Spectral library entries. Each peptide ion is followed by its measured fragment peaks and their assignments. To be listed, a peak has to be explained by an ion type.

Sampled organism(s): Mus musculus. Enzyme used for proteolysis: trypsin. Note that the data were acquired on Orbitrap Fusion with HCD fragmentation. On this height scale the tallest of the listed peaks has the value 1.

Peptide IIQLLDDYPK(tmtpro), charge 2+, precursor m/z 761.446
548.38/1.000 = y2+
355.24/0.583 = b3+
451.32/0.301 = y1+
711.44/0.265 = y3+
199.18/0.240 = a2+
227.18/0.222 = b2+
242.15/0.200 = internal IQ
941.49/0.167 = y5+
1054.58/0.164 = y6+
101.07/0.161 = imm. Q
214.16/0.130 = internal IQ-CO
826.47/0.102 = y4+
468.32/0.085 = b4+
344.15/0.082 = internal LDD
305.22/0.070 = whole tag
136.08/0.053 = imm. Y
440.33/0.052 = a4+
Reliability: 0.99

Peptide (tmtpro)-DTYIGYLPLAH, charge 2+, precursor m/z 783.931
854.46/1.000 = b5+
156.08/0.993 = y1+
1017.53/0.943 = b6+
136.08/0.550 = imm. Y
1130.61/0.547 = b7+
227.11/0.545 = y2+
437.25/0.502 = y4+
989.53/0.425 = a6+
684.36/0.409 = b3+
110.07/0.319 = imm. H
797.44/0.311 = b4+
305.22/0.261 = whole tag
211.14/0.240 = internal LP
420.25/0.173 = b1+
209.10/0.172 = y2-H2O+
521.29/0.171 = b2+
183.15/0.163 = internal LP-CO
656.36/0.121 = a3+
282.18/0.109 = internal PLA
769.44/0.107 = a4+
Reliability: 0.99

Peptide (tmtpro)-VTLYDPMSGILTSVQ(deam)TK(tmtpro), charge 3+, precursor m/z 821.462
896.51/1.000 = b5+
451.32/0.422 = y1+
681.41/0.370 = y3+
552.37/0.290 = y2+
781.48/0.193 = b4+
618.42/0.172 = b3+
1268.65/0.149 = b9+
968.56/0.139 = y6+
305.22/0.135 = whole tag
867.51/0.129 = y5+
298.12/0.126 = internal PMS-H2O
780.48/0.112 = y4+
1124.60/0.096 = b7+
1081.65/0.085 = y7+
505.33/0.077 = b2+
404.28/0.066 = b1+
215.14/0.058 = internal TL
663.41/0.058 = y3-H2O+
316.13/0.053 = internal PMS
104.05/0.052 = imm. M
1211.63/0.051 = b8+
1381.74/0.050 = b10+
187.14/0.041 = internal TL-CO
136.08/0.040 = imm. Y
Reliability: 0.99